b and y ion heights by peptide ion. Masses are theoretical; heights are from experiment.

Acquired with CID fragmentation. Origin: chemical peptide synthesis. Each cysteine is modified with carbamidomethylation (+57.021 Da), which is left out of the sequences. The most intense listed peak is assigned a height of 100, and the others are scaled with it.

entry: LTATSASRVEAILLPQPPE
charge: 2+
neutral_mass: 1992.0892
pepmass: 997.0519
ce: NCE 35
productMz: [286.176, 342.166, 387.224, 444.251, 470.225, 474.256, 544.291, 545.293, 567.277, 632.325, 657.375, 680.361, 681.393, 760.428, 762.443, 788.426, 793.445, 803.944, 826.473, 854.467, 887.495, 906.529, 923.525, 940.510, 977.567, 1016.537, 1087.574, 1106.609, 1200.658, 1205.678, 1313.742, 1361.779, 1426.826, 1448.811, 1519.848, 1523.879, 1606.880, 1651.938, 1707.928, 1748.990, 1846.043]
abundance: [1, 48, 1, 1, 4, 1, 1, 1, 62, 2, 4, 48, 15, 5, 3, 3, 31, 5, 8, 5, 10, 41, 12, 8, 5, 8, 9, 2, 60, 3, 52, 1, 100, 1, 3, 2, 1, 22, 1, 1, 1]
ann: ["b3", "y3", "b4", "b9++", "y4", "b5", "b11++", "b6", "y5", "b7", "b13++", "y6", "y12++", "y14++", "b15++", "b8", "y7", "y15++", "b16++", "y16++", "b9", "y8", "b18++", "y18++", "y9", "b10", "b11", "y10", "b12", "y11", "b13", "y12", "b14", "y13", "y14", "b15", "y15", "b16", "y16", "b17", "b18"]

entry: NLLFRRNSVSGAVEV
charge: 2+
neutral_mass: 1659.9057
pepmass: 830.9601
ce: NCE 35
productMz: [247.129, 341.218, 346.197, 417.234, 457.770, 474.256, 488.287, 501.286, 509.270, 550.820, 561.288, 587.320, 594.336, 622.847, 644.388, 658.365, 660.356, 660.855, 707.899, 717.397, 747.388, 772.421, 800.489, 861.431, 914.532, 1001.564, 1017.532, 1100.632, 1173.633, 1187.664, 1244.686, 1315.723, 1320.702, 1433.786]
abundance: [1, 4, 1, 1, 3, 1, 1, 4, 1, 2, 1, 2, 5, 6, 15, 9, 2, 2, 17, 7, 1, 100, 6, 1, 2, 1, 9, 1, 1, 1, 1, 1, 1, 1]
ann: ["y2", "b3", "y3", "y4", "b7++", "y5", "b4", "b8++", "y10++", "b9++", "y6", "y11++", "b10++", "b11++", "b5", "b12++", "y7", "y12++", "b13++", "y13++", "y8", "b14++", "b6", "y9", "b7", "b8", "y10", "b9", "y11", "b10", "b11", "b12", "y12", "y13"]

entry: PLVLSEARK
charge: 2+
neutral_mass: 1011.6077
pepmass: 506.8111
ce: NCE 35
productMz: [147.113, 211.144, 252.150, 303.214, 310.213, 352.208, 374.251, 401.743, 423.297, 433.758, 458.285, 503.294, 510.329, 590.326, 639.371, 703.410, 710.408, 802.478, 866.509, 915.562]
abundance: [1, 64, 1, 2, 55, 3, 27, 40, 16, 9, 21, 1, 1, 87, 5, 100, 1, 97, 10, 8]
ann: ["y1", "b2", "y4++", "y2", "b3", "y6++", "y3", "y7++", "b4", "b8++", "y8++", "y4", "b5", "y5", "b6", "y6", "b7", "y7", "b8", "y8"]

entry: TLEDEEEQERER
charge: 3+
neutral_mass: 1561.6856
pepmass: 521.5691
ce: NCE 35
productMz: [175.119, 215.139, 295.156, 304.162, 344.182, 359.186, 423.707, 459.209, 460.263, 488.228, 552.749, 588.251, 589.305, 610.263, 630.273, 674.784, 694.794, 717.294, 717.364, 731.326, 846.336, 846.406, 974.395, 1103.438, 1104.492]
abundance: [1, 12, 1, 1, 1, 1, 1, 1, 1, 5, 5, 1, 1, 12, 1, 100, 1, 1, 1, 5, 1, 1, 1, 1, 1]
ann: ["y1", "b2", "y4++", "y2", "b3", "y5++", "y6++", "b4", "y3", "y7++", "y8++", "b5", "y4", "y9++", "b10++", "y10++", "b11++", "b6", "y5", "y11++", "b7", "y6", "b8", "b9", "y8"]

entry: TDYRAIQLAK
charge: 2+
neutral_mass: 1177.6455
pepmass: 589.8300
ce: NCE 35
productMz: [217.082, 218.150, 304.145, 322.211, 331.234, 380.145, 400.261, 424.717, 459.293, 481.259, 481.793, 516.777, 536.246, 539.306, 572.377, 607.283, 643.414, 720.367, 799.515, 848.426, 961.510, 962.578, 1032.547, 1077.605]
abundance: [1, 1, 1, 1, 1, 1, 1, 1, 1, 1, 100, 1, 1, 1, 4, 1, 1, 2, 1, 3, 3, 1, 7, 1]
ann: ["b2", "y2", "b5++", "y6++", "y3", "b3", "y7++", "b7++", "y4", "b8++", "y8++", "b9++", "b4", "y9++", "y5", "b5", "y6", "b6", "y7", "b7", "b8", "y8", "b9", "y9"]

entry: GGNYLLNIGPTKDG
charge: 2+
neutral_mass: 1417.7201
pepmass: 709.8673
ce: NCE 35
productMz: [229.093, 319.161, 344.187, 392.156, 401.209, 420.209, 457.751, 505.241, 514.293, 517.262, 574.283, 595.824, 614.838, 618.325, 652.846, 672.351, 681.357, 687.367, 732.367, 801.410, 845.452, 902.473, 914.494, 999.526, 1027.578, 1100.573, 1190.642, 1228.668, 1304.684]
abundance: [2, 8, 1, 8, 1, 1, 1, 19, 1, 49, 100, 5, 9, 25, 8, 51, 2, 29, 5, 54, 33, 21, 58, 1, 31, 9, 6, 5, 1]
ann: ["b3", "y3", "y7++", "b4", "y8++", "y4", "y9++", "b5", "y10++", "y5", "y6", "y11++", "b12++", "b6", "y12++", "b13++", "y13++", "y7", "b7", "y8", "b8", "b9", "y9", "b10", "y10", "b11", "y11", "b12", "y12"]

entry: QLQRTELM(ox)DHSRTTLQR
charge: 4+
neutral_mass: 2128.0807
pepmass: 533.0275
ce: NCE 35
productMz: [152.092, 175.119, 242.150, 258.824, 259.158, 287.835, 303.178, 309.682, 314.182, 333.521, 370.208, 371.863, 378.704, 416.262, 420.875, 423.540, 435.246, 452.551, 458.570, 499.778, 508.763, 517.309, 535.267, 557.292, 566.277, 587.300, 609.644, 618.357, 627.357, 629.987, 630.809, 634.806, 652.330, 667.681, 678.322, 687.351, 751.873, 756.373, 756.400, 774.458, 802.396, 861.490, 869.484, 880.447, 944.476, 998.549, 1016.519, 1113.576, 1131.546, 1373.695]
abundance: [1, 2, 2, 1, 1, 1, 1, 1, 1, 11, 4, 2, 1, 3, 2, 1, 1, 2, 26, 100, 27, 18, 1, 65, 5, 20, 5, 3, 2, 48, 37, 1, 3, 8, 4, 25, 2, 2, 2, 1, 3, 1, 1, 1, 1, 1, 1, 1, 1, 1]
ann: ["y2++", "y1", "b2", "y6+++", "y4++", "y7+++", "y2", "y5++", "b5++", "y8+++", "b3", "y9+++", "b6++", "y3", "y10+++", "b10+++", "b7++", "b11+++", "y11+++", "y8++", "b8++", "y4", "y13+++", "y9++", "b9++", "y14+++", "b15+++", "y5", "b5", "y15+++", "y10++", "b10++", "b16+++", "y16+++", "b11++", "y11++", "y12++", "b12++", "b6", "y6", "y13++", "y7", "b7", "y14++", "y15++", "y8", "b8", "y9", "b9", "y11"]

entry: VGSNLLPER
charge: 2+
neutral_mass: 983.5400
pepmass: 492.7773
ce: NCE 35
productMz: [157.097, 175.119, 244.129, 304.162, 314.195, 358.172, 371.216, 401.214, 414.732, 443.243, 471.256, 514.298, 584.340, 627.382, 681.393, 741.425, 810.436, 828.457, 885.479]
abundance: [2, 2, 2, 1, 1, 4, 1, 100, 7, 5, 21, 67, 37, 12, 1, 7, 2, 6, 6]
ann: ["b2", "y1", "b3", "y2", "y5++", "b4", "y6++", "y3", "y7++", "y8++", "b5", "y4", "b6", "y5", "b7", "y6", "b8", "y7", "y8"]